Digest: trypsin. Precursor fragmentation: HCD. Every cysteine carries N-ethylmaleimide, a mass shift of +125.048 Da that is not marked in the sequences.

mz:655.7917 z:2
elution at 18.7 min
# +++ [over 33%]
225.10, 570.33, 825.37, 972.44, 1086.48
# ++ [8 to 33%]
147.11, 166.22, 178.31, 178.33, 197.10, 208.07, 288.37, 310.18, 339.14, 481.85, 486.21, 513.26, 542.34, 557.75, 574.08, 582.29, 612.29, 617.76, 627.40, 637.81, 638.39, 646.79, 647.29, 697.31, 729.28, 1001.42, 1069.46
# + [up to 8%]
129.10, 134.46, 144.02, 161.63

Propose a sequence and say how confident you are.
SHNFGADGSQYK
Confidence: confident, 99%

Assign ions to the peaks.
y1 +K: 147.11
y2 +Y: 310.18
y5 +GSQ: 582.29
y6 +D: 697.31
y8 +GA: 825.37
y9 +F: 972.44
y10 +N: 1086.48
y11++ +H: 612.29
b2 +SH: 225.10
b3 +N: 339.14
b4 +F: 486.21
b7 +GAD: 729.28
b10 +GSQ: 1001.42
y1-H2O: 129.10
y10-NH3: 1069.46
a2: 197.10
parent-H2O++: 646.79
parent-NH3++: 647.29

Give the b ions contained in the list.
b2, b3, b4, b7 and b10.

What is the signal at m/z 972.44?
For m/z 972.44, the assignment is y9: the last 9 residues (FGADGSQYK), charge 1+.

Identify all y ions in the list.
y1, y2, y5, y6, y8, y9, y10 and y11.